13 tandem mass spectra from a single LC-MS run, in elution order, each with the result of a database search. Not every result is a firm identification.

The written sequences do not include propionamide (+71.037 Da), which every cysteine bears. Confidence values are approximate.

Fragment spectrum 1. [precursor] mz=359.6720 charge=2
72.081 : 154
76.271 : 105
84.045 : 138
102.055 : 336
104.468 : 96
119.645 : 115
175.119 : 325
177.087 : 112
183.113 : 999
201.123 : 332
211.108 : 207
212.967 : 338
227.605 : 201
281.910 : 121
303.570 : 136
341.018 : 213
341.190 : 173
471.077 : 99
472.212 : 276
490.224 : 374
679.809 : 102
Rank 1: TPSNDGK
Chance of being right: 60%
Labelled peaks: nothing assigned

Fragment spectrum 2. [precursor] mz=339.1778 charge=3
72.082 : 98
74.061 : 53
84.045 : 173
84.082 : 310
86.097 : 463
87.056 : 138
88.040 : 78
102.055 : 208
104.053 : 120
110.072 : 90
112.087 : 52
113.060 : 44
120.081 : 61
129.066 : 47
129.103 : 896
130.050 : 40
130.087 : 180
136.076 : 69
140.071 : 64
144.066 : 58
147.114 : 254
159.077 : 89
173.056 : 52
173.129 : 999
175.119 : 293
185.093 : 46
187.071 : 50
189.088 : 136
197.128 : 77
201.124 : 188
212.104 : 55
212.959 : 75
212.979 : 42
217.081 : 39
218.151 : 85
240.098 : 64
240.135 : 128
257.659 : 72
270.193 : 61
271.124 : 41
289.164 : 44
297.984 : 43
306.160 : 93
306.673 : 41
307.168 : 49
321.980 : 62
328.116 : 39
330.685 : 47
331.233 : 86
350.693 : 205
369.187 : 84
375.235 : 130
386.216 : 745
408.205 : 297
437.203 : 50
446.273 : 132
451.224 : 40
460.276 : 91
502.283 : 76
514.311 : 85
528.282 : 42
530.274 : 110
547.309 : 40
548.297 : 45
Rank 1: SLDGEKPGGR
Chance of being right: 99%
Labelled peaks:
y1	175.119
y3	289.164
y4	386.216
y5	514.311
y5²⁺	257.659
y7²⁺	350.693
y8²⁺	408.205
b2	201.124
y4-NH3	369.187
a2	173.129
PGG internal	212.104
Imm-E-H2O	84.045
Imm-K-NH3	84.082
Imm-L/I	86.097
Imm-D	88.040
Imm-E	102.055
Imm-R-NH3	112.087

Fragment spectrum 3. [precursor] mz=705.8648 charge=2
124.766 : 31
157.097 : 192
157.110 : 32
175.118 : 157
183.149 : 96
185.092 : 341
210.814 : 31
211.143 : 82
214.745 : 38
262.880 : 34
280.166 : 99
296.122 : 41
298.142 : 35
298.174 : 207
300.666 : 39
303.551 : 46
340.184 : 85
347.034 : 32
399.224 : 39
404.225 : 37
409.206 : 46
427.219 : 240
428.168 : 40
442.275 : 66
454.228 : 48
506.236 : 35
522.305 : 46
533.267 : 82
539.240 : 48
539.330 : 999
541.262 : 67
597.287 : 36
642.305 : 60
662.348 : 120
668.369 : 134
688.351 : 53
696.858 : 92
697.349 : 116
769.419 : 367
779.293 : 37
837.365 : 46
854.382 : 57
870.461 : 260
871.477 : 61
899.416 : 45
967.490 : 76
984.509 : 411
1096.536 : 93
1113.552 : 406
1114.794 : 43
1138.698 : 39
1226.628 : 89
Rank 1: SPIENTTEPPAVR
Chance of being right: 99%
Labelled peaks:
y1	175.118
y4	442.275
y5	539.330
y6	668.369
y7	769.419
y8	870.461
y9	984.509
y10	1113.552
y11	1226.628
y12²⁺	662.348
b2	185.092
b3	298.174
b4	427.219
b5	541.262
b6	642.305
y1-H2O	157.110
y5-NH3	522.305
y9-NH3	967.490
y10-NH3	1096.536
b3-H2O	280.166
b4-H2O	409.206
b8-H2O	854.382
a2	157.097
a4	399.224
precursor-H2O²⁺	696.858
precursor-NH3²⁺	697.349
PI-CO internal	183.149
PI internal	211.143
PIE internal	340.184
PIEN internal	454.228

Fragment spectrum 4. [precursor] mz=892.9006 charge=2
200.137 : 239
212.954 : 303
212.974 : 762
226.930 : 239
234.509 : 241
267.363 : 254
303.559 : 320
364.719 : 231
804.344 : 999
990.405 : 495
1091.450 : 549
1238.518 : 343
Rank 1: ASSVTTFTGEPNM(+15.99)CPR
Chance of being right: 90%
Labelled peaks:
y6	804.344
y8	990.405
y9	1091.450
y10	1238.518

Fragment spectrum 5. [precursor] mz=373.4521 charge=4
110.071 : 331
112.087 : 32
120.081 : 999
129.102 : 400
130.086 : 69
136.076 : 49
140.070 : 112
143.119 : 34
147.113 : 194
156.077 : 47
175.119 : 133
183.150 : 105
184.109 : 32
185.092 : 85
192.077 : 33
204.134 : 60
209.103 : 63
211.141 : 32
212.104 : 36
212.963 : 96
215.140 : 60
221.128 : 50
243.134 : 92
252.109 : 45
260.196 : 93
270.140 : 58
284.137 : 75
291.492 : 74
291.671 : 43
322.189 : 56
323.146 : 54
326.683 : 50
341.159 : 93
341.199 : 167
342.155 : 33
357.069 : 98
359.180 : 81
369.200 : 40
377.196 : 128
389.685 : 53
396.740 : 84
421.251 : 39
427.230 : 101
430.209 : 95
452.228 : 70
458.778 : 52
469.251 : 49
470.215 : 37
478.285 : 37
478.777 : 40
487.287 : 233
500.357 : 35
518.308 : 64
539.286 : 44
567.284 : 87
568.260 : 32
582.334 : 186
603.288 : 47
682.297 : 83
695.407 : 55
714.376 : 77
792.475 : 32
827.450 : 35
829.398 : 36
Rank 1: QTFAHNPLLQHGK
Chance of being right: 99%
Labelled peaks:
y1	147.113
y2	204.134
y4	469.251
y5	582.334
y5²⁺	291.671
y7	792.475
y7²⁺	396.740
y1-H2O	129.102
y1-NH3	130.086
y4-NH3	452.228
b2-H2O	212.104
b4-H2O	430.209
b5-H2O²⁺	284.137
b6-NH3	682.297
b6-H2O²⁺	341.159
b7-H2O²⁺	389.685
AH internal	209.103
HN internal	252.109
AHN internal	323.146
FAHN internal	470.215
Imm-H	110.071
Imm-F	120.081

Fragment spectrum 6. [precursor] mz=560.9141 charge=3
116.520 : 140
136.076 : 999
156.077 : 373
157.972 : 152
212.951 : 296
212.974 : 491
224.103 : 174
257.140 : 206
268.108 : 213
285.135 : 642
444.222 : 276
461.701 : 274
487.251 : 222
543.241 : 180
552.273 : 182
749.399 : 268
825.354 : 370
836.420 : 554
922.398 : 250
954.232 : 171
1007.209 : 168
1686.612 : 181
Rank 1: EGTPGPGYPSYQQYH
Chance of being right: 90%
Labelled peaks:
y1	156.077
y3²⁺	224.103
y6	825.354
y7	922.398
y8²⁺	543.241
Imm-Y	136.076

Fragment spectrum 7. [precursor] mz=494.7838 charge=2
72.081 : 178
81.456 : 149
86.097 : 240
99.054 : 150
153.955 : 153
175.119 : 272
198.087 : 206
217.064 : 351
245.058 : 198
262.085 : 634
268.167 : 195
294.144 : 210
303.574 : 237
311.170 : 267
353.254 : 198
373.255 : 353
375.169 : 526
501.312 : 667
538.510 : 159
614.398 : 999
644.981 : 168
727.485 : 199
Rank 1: M(+15.99)NLLQVVR
Chance of being right: 99%
Labelled peaks:
y1	175.119
y3	373.255
y4	501.312
y5	614.398
y6	727.485
b2	262.085
b3	375.169
b2-CH4SO	198.087
b2-NH3	245.058
b3-CH4SO	311.170
Imm-V	72.081
Imm-L/I	86.097

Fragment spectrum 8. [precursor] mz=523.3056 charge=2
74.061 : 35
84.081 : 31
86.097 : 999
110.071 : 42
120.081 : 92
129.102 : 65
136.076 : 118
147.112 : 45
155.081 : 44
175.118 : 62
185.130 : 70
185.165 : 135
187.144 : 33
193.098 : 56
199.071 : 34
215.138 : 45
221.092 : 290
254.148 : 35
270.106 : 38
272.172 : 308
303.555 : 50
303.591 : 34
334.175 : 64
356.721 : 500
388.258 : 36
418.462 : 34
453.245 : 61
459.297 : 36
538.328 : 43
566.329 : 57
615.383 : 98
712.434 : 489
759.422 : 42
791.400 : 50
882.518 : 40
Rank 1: YGLPGVAQLK
Chance of being right: 99%
Labelled peaks:
y1	147.112
y3	388.258
y4	459.297
y6	615.383
y7	712.434
y7²⁺	356.721
b2	221.092
b3	334.175
y1-H2O	129.102
a2	193.098
PG internal	155.081
PGV internal	254.148
PGVAQ internal	453.245
PGVAQL internal	566.329
Imm-K-NH3	84.081
Imm-L/I	86.097
Imm-Y	136.076

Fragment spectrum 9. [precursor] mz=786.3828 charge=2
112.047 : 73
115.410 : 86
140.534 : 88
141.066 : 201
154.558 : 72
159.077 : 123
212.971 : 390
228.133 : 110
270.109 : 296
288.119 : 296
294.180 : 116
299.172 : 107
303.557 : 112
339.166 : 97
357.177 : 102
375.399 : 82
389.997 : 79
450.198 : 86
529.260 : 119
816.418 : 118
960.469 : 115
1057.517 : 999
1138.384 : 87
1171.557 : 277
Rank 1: ASELNPESTYSVFK
Chance of being right: 90%
Labelled peaks:
y2	294.180
y8	960.469
y9	1057.517
y9²⁺	529.260
y10	1171.557
b2	159.077
b3	288.119
b2-H2O	141.066
b3-H2O	270.109
LN internal	228.133
ELN-H2O internal	339.166
ELN internal	357.177

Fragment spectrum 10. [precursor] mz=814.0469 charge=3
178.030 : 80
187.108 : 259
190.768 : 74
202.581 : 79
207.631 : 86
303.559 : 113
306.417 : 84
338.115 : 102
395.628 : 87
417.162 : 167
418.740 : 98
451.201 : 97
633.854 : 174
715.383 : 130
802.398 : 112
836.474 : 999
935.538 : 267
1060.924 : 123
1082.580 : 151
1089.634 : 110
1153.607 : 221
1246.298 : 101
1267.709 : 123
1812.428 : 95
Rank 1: SVDDYQECYLAM(+15.99)VPSHAVVAR
Chance of being right: 90%
Labelled peaks:
y8	836.474
y8²⁺	418.740
y9	935.538
y10	1082.580
y11	1153.607
y12²⁺	633.854
y13²⁺	715.383
y14²⁺	802.398
b2	187.108
b4	417.162
CY internal	338.115
CYL internal	451.201

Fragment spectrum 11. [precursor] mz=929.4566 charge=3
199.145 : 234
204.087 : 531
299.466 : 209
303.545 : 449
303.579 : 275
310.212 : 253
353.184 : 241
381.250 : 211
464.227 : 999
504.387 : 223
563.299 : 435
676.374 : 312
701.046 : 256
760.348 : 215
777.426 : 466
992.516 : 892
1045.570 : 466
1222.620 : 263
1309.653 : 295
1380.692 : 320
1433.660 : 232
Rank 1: VVTSTDMAEYPLVASTESQTLVGTMR
Chance of being right: 90%
Labelled peaks:
y4	464.227
y5	563.299
y6	676.374
y7	777.426
y9	992.516
y11	1222.620
y12	1309.653
y13	1380.692
b2	199.145
PLV internal	310.212
PLVA internal	381.250

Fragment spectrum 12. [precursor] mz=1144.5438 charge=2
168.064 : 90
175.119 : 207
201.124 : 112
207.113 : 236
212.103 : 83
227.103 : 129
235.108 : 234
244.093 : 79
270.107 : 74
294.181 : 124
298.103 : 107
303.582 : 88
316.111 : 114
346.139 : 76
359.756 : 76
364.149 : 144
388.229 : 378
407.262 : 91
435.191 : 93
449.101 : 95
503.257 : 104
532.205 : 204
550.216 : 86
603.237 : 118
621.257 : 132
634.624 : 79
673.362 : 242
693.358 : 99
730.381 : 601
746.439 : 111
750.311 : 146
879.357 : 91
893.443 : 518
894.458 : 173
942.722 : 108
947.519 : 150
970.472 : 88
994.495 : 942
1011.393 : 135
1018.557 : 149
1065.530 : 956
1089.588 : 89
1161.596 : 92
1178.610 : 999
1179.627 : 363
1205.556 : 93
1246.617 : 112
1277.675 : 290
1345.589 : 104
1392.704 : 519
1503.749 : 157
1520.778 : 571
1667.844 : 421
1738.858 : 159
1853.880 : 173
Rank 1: SFEADAFQDVLATYGGLDNVR
Chance of being right: 99%
Labelled peaks:
y1	175.119
y3	388.229
y4	503.257
y6	673.362
y7	730.381
y8	893.443
y9	994.495
y10	1065.530
y11	1178.610
y12	1277.675
y13	1392.704
y14	1520.778
y15	1667.844
y16	1738.858
y17	1853.880
b2	235.108
b3	364.149
b4	435.191
b5	550.216
b6	621.257
b9	1011.393
y11-NH3	1161.596
y14-NH3	1503.749
b3-H2O	346.139
b5-H2O	532.205
b6-H2O	603.237
b7-H2O	750.311
b8-NH3	879.357
b11-H2O	1205.556
a2	207.113
QD internal	244.093
EAD-H2O internal	298.103
EAD internal	316.111

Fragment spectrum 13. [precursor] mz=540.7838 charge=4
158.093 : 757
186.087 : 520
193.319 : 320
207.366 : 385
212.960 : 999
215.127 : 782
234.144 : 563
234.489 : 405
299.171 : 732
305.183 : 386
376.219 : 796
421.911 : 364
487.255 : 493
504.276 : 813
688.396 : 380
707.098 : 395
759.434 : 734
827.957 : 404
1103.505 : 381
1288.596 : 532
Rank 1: NALTTQMYHDIIAALQAASK
Chance of being right: 90%
Labelled peaks:
y2	234.144
y3	305.183
y4	376.219
y5	504.276
y7	688.396
y8	759.434
b2	186.087
b3	299.171
b11	1288.596
a2	158.093

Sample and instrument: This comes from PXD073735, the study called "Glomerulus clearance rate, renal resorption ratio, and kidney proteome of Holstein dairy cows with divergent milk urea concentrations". The sample was sourced from Bos taurus. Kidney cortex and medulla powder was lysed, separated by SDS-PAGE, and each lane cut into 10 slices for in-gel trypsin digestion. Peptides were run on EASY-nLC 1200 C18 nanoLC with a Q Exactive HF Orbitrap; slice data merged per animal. Sample details: strain: German Holstein; material: kidney cortex and medulla; medium: total mixed ration, 15% crude protein. The enzyme used for digestion was trypsin. Acquisition was done on Q Exactive HF.